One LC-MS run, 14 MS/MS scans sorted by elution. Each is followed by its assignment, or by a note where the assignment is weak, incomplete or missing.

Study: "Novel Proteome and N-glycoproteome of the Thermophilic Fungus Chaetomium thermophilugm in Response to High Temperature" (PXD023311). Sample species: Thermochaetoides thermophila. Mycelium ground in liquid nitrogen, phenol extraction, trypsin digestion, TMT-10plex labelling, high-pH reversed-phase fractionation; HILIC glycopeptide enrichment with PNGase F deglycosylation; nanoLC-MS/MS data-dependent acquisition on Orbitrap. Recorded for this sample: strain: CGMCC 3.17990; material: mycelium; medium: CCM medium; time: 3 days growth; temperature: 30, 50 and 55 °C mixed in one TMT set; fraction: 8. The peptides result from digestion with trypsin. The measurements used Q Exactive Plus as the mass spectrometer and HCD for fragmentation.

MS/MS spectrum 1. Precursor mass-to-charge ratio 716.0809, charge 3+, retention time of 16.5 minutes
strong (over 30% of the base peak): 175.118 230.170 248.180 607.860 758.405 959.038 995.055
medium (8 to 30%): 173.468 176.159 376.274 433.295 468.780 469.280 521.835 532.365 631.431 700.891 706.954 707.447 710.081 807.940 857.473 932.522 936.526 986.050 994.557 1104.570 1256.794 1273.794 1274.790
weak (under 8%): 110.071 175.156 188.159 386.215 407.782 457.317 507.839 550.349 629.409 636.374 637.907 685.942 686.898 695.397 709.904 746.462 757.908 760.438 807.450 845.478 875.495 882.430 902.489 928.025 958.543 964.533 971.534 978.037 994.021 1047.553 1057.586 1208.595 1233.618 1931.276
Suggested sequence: unknown

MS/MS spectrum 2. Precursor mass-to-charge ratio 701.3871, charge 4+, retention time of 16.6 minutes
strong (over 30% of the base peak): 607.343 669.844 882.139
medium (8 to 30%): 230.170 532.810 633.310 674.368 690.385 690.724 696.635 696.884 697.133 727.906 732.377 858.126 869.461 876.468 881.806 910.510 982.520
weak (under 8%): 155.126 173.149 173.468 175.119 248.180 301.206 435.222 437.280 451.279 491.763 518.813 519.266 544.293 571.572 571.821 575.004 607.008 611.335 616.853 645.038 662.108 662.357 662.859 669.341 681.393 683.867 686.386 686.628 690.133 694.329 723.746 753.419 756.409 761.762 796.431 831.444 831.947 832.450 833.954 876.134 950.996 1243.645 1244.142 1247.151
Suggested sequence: [+229.1629]-ANEK[+229.1629]YPADK[+229.1629]DIHVNWTGR isolated at M+1
Confidence: high
Modifications: a TMT 6/10/11-plex tag on the N-terminus, a TMT 6/10/11-plex tag on K4 and a TMT 6/10/11-plex tag on K9 | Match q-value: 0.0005
Peak identities:
ion	m/z
y1	175.12
intact tag	230.17
b1	301.21
y7 2+	435.22
b4 2+	451.28
y8 2+	491.76
y4	519.27
b5 2+	532.81
b3	544.29
b10 3+	607.34
b7 2+	616.85
y5	633.31
b11 3+	645.04
b8 2+	674.37
b12 3+	690.72
precursor-H2O 4+	696.64
precursor-NH3 4+	696.88
precursor-NH3 4+ M+1	697.13
b13 3+	723.75
y10 2+	727.91
y6	732.38
y15 3+	753.42
internal PADK[+229.1629]D	756.41
b14 3+	761.76
y16 3+	796.43
y13 2+	869.46
b10 2+	910.51
y14 2+	951.00
y8	982.52

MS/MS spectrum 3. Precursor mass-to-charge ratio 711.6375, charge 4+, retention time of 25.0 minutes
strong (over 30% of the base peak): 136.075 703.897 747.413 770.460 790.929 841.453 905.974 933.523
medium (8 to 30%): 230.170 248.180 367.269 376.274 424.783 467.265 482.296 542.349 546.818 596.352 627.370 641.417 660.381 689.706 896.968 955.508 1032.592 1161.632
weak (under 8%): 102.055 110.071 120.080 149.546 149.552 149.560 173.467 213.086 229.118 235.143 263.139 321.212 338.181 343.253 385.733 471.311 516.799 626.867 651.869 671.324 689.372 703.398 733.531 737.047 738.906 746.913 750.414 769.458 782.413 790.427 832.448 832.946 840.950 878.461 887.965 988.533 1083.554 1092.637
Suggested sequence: [+229.1629]-LQAVEYVETSSSQVEDDK[+229.1629]K[+229.1629] isolated at M+1
Confidence: high
Modifications: a TMT 6/10/11-plex tag on the N-terminus, a TMT 6/10/11-plex tag on K18 and a TMT 6/10/11-plex tag on K19 | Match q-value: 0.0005
Peak identities:
ion	m/z
Imm-E	102.06
Imm-Y	136.08
internal VE	229.12
intact tag	230.17
internal YV-CO	235.14
internal YV	263.14
b1	343.25
y2 2+	367.27
y1	376.27
y3 2+	424.78
b2	471.31
y4 2+	482.30
b3	542.35
y5 2+	546.82
y6 2+	596.35
b4	641.42
y7-NH3 2+	651.87
y7 2+	660.38
y8 2+	703.90
y2	733.53
y9-NH3 2+	738.91
y9 2+	747.41
b5	770.46
y10-NH3 2+	782.41
y10 2+	790.93
y11-H2O 2+	832.45
y11-NH3 2+	832.95
y11 2+	841.45
y12-H2O 2+	896.97
y12 2+	905.97
b6	933.52
y13 2+	955.51
b7	1032.59
y5	1092.64
b8	1161.63

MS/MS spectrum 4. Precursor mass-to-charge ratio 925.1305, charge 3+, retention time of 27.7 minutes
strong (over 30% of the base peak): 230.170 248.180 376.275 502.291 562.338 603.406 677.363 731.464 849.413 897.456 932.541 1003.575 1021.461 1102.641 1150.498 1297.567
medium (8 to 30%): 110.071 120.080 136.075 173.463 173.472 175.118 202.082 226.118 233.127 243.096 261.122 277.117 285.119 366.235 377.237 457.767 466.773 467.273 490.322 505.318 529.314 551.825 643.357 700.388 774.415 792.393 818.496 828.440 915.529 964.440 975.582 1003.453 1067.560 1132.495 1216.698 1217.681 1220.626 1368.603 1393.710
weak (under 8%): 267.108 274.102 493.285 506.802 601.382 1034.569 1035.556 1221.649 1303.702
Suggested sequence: [+229.1629]-FLIQSNAVNSTAFEGDGDDGEK[+229.1629] isolated at M+1
Confidence: high
Modifications: a TMT 6/10/11-plex tag on the N-terminus and a TMT 6/10/11-plex tag on K22 | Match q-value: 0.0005
Peak identities:
ion	m/z
Imm-F	120.08
internal SN	202.08
intact tag	230.17
internal FE	277.12
y1	376.28
b1	377.24
b2	490.32
y2	505.32
y3	562.34
b3	603.41
y4	677.36
b4	731.46
y5	792.39
b5	818.50
y6	849.41
b6	932.54
y7	964.44
a7	975.58
y8-H2O	1003.45
b7	1003.58
y8	1021.46
b8	1102.64
y9-H2O	1132.50
y9	1150.50
b9	1216.70
y10	1297.57
y11	1368.60

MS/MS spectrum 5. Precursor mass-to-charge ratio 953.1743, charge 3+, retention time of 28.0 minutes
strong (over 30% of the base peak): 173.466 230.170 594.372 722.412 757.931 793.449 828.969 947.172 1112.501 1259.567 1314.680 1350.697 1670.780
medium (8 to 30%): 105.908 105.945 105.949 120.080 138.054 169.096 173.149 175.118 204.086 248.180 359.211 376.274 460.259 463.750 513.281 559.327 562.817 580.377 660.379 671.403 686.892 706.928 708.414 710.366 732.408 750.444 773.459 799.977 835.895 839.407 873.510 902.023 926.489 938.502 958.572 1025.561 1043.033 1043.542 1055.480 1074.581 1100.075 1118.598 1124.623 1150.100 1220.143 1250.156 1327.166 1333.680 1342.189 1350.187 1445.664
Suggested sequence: unassigned

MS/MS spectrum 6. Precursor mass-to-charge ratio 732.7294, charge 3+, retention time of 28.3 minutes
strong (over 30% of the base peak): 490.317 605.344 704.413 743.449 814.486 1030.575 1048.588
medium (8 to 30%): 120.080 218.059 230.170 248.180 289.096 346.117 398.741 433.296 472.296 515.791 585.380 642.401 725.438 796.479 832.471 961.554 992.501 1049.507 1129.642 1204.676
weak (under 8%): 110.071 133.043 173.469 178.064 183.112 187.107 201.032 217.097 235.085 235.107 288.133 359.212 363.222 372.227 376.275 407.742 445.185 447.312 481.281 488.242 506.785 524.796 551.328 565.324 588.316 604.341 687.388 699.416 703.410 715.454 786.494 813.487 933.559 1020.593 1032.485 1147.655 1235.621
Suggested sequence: [+229.1629]-EILGTAFSVGC[+57.0215]QVD[+57.0215]GK[+229.1629]
Confidence: low
Peak identities:
ion	m/z
Imm-F	120.08
Imm-C(cam)	133.04
internal SV	187.11
internal FS-H2O	217.10
internal GC[+57.0215]	218.06
intact tag	230.17
internal FS	235.11
internal C[+57.0215]Q	289.10
internal GC[+57.0215]Q	346.12
b1	359.21
y1	376.28
y2	433.30
internal VGC[+57.0215]Q	445.19
b2	472.30
y6-NH3 2+	488.24
b3	585.38
y3-NH3	588.32
y3	605.34
b4	642.40
y4-NH3	687.39
y4	704.41
a5	715.45
b5-H2O	725.44
b5	743.45
a6	786.49
b6-H2O	796.48
b6	814.49
y5	832.47
a7	933.56
b7	961.55
y6	992.50
a8	1020.59
b8-H2O	1030.58
b8	1048.59
b9-H2O	1129.64
b9	1147.66
b10	1204.68
y9	1235.62

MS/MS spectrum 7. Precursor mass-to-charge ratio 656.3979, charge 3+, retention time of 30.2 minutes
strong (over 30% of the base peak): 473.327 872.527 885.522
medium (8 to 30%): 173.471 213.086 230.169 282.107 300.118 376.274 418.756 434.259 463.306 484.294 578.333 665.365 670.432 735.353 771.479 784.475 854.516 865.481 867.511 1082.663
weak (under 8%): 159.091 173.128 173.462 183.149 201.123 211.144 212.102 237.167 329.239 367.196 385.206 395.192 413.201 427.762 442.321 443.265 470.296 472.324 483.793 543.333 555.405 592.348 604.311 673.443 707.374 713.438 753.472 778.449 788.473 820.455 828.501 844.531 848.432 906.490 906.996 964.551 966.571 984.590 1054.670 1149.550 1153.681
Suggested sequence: [+229.1629]-VLLDTTPLPDSIPK[+229.1629]
Confidence: high
Modifications: a TMT 6/10/11-plex tag on the N-terminus and a TMT 6/10/11-plex tag on K14 | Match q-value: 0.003 | Specificity: one end was not made by the enzyme
Peak identities:
ion	m/z
internal SI-CO	173.13
internal PL-CO	183.15
internal SI	201.12
internal PL	211.14
internal PD	213.09
intact tag	230.17
y2 2+	237.17
internal PDS-H2O	282.11
internal PDS	300.12
b1	329.24
y1	376.27
internal LPDS	413.20
y6-H2O 2+	434.26
b2	442.32
y6 2+	443.27
y2	473.33
b3	555.41
b4	670.43
y4	673.44
b5-H2O	753.47
b5	771.48
y5	788.47
a6	844.53
b6-H2O	854.52
y6-H2O	867.51
b6	872.53
y6	885.52
a8	1054.67
b8	1082.66

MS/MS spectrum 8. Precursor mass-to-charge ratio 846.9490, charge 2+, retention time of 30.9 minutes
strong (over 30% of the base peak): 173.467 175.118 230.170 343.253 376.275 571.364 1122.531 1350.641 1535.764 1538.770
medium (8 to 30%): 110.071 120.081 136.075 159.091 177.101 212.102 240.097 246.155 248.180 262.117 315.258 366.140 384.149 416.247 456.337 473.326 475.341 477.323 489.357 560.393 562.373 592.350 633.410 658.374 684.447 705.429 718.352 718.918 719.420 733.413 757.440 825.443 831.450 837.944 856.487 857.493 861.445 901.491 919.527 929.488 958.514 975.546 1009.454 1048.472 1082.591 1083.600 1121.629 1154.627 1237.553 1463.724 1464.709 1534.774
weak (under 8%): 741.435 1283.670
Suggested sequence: [+229.1629]-LLDIGC[+57.0215]GW[+31.9898]GTLAR
Confidence: fairly high
Modifications: a TMT 6/10/11-plex tag on the N-terminus, carbamidomethylation on C6 and dioxidation on W8 | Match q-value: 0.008
Peak identities:
ion	m/z
Imm-W	159.09
y1	175.12
intact tag	230.17
y2	246.16
a1	315.26
b1	343.25
b2	456.34
b3	571.36
b4	684.45
y6-NH3	718.35
precursor-H2O 2+	837.94
b6	901.49
b7	958.51
y9	1009.45
y10	1122.53
y11	1237.55
y12	1350.64

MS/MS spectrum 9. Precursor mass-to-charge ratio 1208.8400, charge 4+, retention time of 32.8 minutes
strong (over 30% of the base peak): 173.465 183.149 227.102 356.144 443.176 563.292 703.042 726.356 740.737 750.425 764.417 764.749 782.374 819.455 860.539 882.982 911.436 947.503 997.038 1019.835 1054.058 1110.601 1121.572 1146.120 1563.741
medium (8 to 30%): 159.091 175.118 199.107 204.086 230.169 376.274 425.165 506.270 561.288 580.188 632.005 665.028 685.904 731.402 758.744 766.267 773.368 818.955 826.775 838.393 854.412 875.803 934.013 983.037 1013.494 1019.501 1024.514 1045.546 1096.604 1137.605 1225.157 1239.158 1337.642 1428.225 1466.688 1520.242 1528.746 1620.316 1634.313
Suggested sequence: [+229.1629]-C[+57.0215]IK[+229.1629]PGGWLEHQEVNIAWFDDSDPIPEESPLGQYGPSFR isolated at M+3
Confidence: fairly high
Modifications: a TMT 6/10/11-plex tag on the N-terminus, carbamidomethylation on C1 and a TMT 6/10/11-plex tag on K3 | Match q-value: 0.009
Peak identities:
ion	m/z
Imm-W	159.09
y1	175.12
internal PE-CO	199.11
internal PE	227.10
intact tag	230.17
internal PEE	356.14
internal PEES	443.18
y4	506.27
y10 2+	561.29
y5	563.29
b12 3+	632.01
b13 3+	665.03
b8 2+	685.90
b14 3+	703.04
y6	726.36
b15 3+	740.74
b9 2+	750.43
b16 3+	764.42
b16 3+ M+1	764.75
y14-H2O 2+	773.37
y14 2+	782.37
b10 2+	818.96
b10 2+ M+1	819.46
y7	854.41
b3	860.54
b11 2+	882.98
y8	911.44
b12 2+	947.50
b13 2+	997.04
b22 3+	1019.50
b22 3+ M+1	1019.84
y9	1024.51
b14-NH3 2+	1045.55
b14 2+	1054.06
b15 2+	1110.60
y10	1121.57
b16-NH3 2+	1137.61
b16 2+	1146.12
b17 2+	1239.16
y12	1337.64
y13	1466.69
b22-NH3 2+	1520.24
b22 2+	1528.75
y14	1563.74

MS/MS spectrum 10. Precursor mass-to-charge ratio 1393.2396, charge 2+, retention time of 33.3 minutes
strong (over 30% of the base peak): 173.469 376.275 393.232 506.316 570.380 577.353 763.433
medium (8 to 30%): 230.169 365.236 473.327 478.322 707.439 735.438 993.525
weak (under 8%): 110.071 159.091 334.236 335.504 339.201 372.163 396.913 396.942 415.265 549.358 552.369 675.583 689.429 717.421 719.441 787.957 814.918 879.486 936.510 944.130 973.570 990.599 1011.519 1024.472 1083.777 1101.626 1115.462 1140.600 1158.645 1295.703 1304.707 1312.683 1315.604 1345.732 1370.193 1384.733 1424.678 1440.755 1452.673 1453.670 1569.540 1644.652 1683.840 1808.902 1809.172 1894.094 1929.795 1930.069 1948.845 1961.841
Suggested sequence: [+229.1629]-YIAWPLQGWQATFGGGDHPPK[+229.1629] isolated at M+1
Confidence: high
Modifications: a TMT 6/10/11-plex tag on the N-terminus and a TMT 6/10/11-plex tag on K21 | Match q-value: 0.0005
Peak identities:
ion	m/z
Imm-H	110.07
Imm-W	159.09
intact tag	230.17
internal PLQ	339.20
a1	365.24
internal QGW	372.16
y1	376.28
b1	393.23
y2	473.33
a2	478.32
b2	506.32
a3	549.36
y3-H2O	552.37
y3	570.38
b3	577.35
y4-H2O	689.43
y4	707.44
a4	735.44
b4	763.43
y6	879.49
y7	936.51
b6	973.57
y8	993.53
y17 2+	1011.52
b7	1101.63
y9	1140.60
b8	1158.65
y11	1312.68
y14	1683.84

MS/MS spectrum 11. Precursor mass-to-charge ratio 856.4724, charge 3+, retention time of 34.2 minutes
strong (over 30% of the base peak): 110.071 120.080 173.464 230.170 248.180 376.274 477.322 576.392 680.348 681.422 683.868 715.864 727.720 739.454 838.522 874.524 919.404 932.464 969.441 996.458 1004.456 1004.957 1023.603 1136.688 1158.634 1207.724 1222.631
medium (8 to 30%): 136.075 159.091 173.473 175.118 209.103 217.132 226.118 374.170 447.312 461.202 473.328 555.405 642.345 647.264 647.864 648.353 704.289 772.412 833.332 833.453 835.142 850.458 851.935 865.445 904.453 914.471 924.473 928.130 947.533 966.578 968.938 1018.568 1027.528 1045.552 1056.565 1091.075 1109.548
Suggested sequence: [+229.1629]-M[+15.9949]NSFGVDILHAIGQVYVTK[+229.1629] isolated at M+1
Confidence: high
Modifications: a TMT 6/10/11-plex tag on the N-terminus, oxidation on M1 and a TMT 6/10/11-plex tag on K19 | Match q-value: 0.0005
Peak identities:
ion	m/z
Imm-H	110.07
Imm-F	120.08
Imm-Y	136.08
internal HA	209.10
intact tag	230.17
y1	376.27
y2	477.32
y3	576.39
b10 2+	680.35
b11 2+	715.86
y4	739.45
b12 2+	772.41
y5	838.52
precursor-NH3 3+	850.46
b7-CH4SO	932.46
y6	966.58
b7	996.46
y7	1023.60
b17 2+	1045.55
b8	1109.55
y8	1136.69
b9-CH4SO	1158.63
y9	1207.72
b9	1222.63

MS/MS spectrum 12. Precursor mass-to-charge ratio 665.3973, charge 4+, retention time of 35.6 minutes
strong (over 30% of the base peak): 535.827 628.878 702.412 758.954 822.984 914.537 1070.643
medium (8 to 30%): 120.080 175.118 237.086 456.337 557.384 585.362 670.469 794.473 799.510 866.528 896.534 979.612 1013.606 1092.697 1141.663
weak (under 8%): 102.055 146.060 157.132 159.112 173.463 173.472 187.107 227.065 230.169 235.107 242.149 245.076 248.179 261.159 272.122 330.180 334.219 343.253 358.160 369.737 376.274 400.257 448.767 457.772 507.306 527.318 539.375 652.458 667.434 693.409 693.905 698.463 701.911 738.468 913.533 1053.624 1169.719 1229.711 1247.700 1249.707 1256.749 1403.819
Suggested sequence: [+229.1629]-LLTLEDVGAIFSVPVNLK[+229.1629]DR isolated at M+1
Confidence: high
Modifications: a TMT 6/10/11-plex tag on the N-terminus and a TMT 6/10/11-plex tag on K18 | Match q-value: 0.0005
Peak identities:
ion	m/z
Imm-E	102.06
Imm-F	120.08
internal SV-CO	159.11
y1	175.12
internal SV	187.11
internal ED-H2O	227.07
intact tag	230.17
internal FS	235.11
internal GAI	242.15
internal ED	245.08
internal IF	261.16
internal DVG	272.12
b1	343.25
internal LED	358.16
b2	456.34
y7-NH3 2+	527.32
y7 2+	535.83
b3-H2O	539.38
b3	557.38
y8 2+	585.36
y9 2+	628.88
b4-H2O	652.46
b4	670.47
y10-H2O 2+	693.41
y10-NH3 2+	693.91
y10 2+	702.41
y11 2+	758.95
y12 2+	794.47
b5	799.51
y13 2+	822.98
b6-H2O	896.53
b6	914.54
b7	1013.61
y7-NH3	1053.62
b9	1141.66
y8	1169.72
y9	1256.75
y10	1403.82

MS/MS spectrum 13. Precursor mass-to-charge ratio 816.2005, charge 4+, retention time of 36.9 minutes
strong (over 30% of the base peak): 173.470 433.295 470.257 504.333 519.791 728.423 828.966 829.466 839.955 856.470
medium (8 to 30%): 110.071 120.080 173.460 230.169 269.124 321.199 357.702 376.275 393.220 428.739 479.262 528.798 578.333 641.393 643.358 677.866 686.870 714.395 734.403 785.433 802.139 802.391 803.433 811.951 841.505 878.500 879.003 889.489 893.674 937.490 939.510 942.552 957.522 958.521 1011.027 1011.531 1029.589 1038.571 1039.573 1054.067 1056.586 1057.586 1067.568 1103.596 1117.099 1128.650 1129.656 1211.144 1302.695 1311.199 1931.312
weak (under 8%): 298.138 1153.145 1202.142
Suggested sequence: [+229.1629]-NIADAAATVVDTLVPNGFLVSTLSHAGK[+229.1629] and a sodium ion in place of a proton (+21.982 Da), position not fixed by the fragments
Confidence: fairly high
Peak identities:
ion	m/z
Imm-H	110.07
Imm-F	120.08
intact tag	230.17
internal PNG	269.12
y4 2+	321.20
y1	376.28
y2	433.30
y3	504.33
y4	641.39
b4	643.36
b5	714.40
y5	728.42
b6	785.43
precursor-NH3 4+	811.95
y14 2+	828.97
y6	841.51
b7	856.47
y15 2+	878.50
b8-H2O	939.51
y7	942.55
b8	957.52
b8 M+1	958.52
y8	1029.59
b9-H2O	1038.57
b9-H2O M+1	1039.57
y18 2+	1054.07
b9	1056.59
b9 M+1	1057.59
y19 2+	1103.60
y9	1128.65
y20 2+	1153.15

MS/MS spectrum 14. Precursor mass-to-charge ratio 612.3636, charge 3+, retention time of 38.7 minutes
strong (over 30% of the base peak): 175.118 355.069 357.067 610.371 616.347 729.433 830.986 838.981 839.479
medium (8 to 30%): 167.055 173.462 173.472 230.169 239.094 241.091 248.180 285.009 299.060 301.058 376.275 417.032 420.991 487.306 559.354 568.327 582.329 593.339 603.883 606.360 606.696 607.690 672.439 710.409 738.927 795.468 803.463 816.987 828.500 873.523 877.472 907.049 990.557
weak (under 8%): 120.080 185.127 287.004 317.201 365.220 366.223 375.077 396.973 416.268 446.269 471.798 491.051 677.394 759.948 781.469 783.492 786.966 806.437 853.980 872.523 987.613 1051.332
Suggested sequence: [+229.1629]-SVAELVIAEIISLAR + a sodium ion in place of a proton (+21.982 Da) (site open)
Confidence: fairly high
Peak identities:
ion	m/z
y1	175.12
intact tag	230.17
b1	317.20
b2	416.27
y4	446.27
b3	487.31
y5	559.35
precursor-H2O 3+	606.36
precursor-H2O 3+ M+1	606.70
y11 2+	610.37
b4	616.35
y6	672.44
y13 2+	710.41
b5	729.43
y14 2+	759.95
y7-NH3	806.44
b6	828.50
y8-NH3	877.47
y9-NH3	990.56